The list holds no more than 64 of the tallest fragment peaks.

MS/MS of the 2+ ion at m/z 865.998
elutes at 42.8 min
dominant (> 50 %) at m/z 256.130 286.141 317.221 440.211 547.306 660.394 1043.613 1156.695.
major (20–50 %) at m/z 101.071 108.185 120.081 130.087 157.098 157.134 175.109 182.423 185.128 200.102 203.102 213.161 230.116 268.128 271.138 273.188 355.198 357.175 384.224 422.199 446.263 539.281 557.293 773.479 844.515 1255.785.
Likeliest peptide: TTTATVLAQAIITEGLK (confident, 99%)
Calculated monoisotopic mass: 1729.9826 Da
Explained intensity: 66%
Bond coverage: 9 of 16
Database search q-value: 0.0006
Protein match: Chaperonin GroEL (groL, A0ABD4KMS5)
Position in protein: 89-105
Taxon: Vibrio anguillarum
Measured neutral mass: 1729.981 Da
Ion assignments:
101.071 → imm(Q)
130.087 → y1-NH3
157.134 → internal LA-CO
175.109 → a2
185.128 → internal LA
200.102 → internal AQ
203.102 → b2
213.161 → internal VL
286.141 → b3-H2O
317.221 → y3
357.175 → b4-H2O
384.224 → internal LAQA
446.263 → y4
547.306 → y5
557.293 → b6-H2O
660.394 → y6
773.479 → y7
844.515 → y8
1043.613 → y10
1156.695 → y11

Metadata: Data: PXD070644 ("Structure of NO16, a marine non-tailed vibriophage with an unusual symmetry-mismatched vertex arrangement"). The study covers Vibrio anguillarum and Elsinorevirus NO16. The study solves the cryo-EM structure of the non-tailed marine vibriophage NO16 and uses proteomics to identify the proteins in the virion. One run is the whole purified virion preparation. The other is a 60 kDa SDS-PAGE band excised to identify contaminants of the purification. Experimental condition: material: SDS-PAGE gel band (60 kDa) of purified phage preparation; extract: in-gel trypsin digestion. Digestion enzyme: trypsin. Fragmentation was carried out by HCD, with Orbitrap Exploris 240 as the instrument.